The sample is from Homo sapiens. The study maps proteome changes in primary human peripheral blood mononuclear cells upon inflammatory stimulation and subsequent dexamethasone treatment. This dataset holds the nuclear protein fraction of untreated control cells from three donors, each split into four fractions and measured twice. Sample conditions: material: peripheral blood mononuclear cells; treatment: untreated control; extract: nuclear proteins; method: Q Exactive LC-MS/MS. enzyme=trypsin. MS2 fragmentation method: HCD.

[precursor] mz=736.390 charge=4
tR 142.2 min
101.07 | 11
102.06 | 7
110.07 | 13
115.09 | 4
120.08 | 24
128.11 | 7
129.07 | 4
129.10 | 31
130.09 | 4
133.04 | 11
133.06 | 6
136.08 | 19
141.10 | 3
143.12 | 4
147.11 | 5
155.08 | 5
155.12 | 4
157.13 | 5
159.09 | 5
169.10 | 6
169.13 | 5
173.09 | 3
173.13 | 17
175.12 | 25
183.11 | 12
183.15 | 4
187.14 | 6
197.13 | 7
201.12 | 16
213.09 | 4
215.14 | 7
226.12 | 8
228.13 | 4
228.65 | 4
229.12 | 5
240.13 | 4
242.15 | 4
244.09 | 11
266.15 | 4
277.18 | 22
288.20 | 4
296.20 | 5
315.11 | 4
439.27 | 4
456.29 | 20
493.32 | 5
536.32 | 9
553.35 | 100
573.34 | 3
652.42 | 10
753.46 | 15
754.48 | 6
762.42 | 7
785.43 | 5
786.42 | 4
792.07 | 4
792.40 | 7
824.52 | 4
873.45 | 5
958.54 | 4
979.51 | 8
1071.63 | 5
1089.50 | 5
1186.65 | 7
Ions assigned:
175.12,y1+ +R
288.20,y2+ +I
456.29,y4+ +PA
228.65,y4++
553.35,y5+ +P
277.18,y5++
652.42,y6+ +V
753.46,y7+ +T
201.12,b2+ +VT
762.42,b6+
958.54,b8+ +PV
1186.65,b10+ +ID
979.51,b17++
439.27,y4-NH3+
183.11,b2-H2O+
296.20,b3-H2O+
173.13,a2+
141.10,internal PA-CO
155.08,internal AT-H2O
169.10,internal PA
169.13,internal PV-CO
173.09,internal AT
187.14,internal TL-CO
197.13,internal PV
215.14,internal TL
228.13,internal LN
229.12,internal ID
244.09,internal NE
266.15,internal PPA
102.06,imm(E)
133.04,imm(C(cam))
136.08,imm(Y)
Top candidate: VTLEYRPVIDKTLNEADC(+57.02)ATVPPAIR isolated at M+1
Estimated probability: 0.75
Alternatives: VTLEYRPVIDKTLN(+0.98)EADC(+57.02)ATVPPAIR (0.15)
A deamidated peptide is hard to tell from a heavier isotope of the unmodified one.
Measured neutral mass: 2941.531 Da (M+1 peak)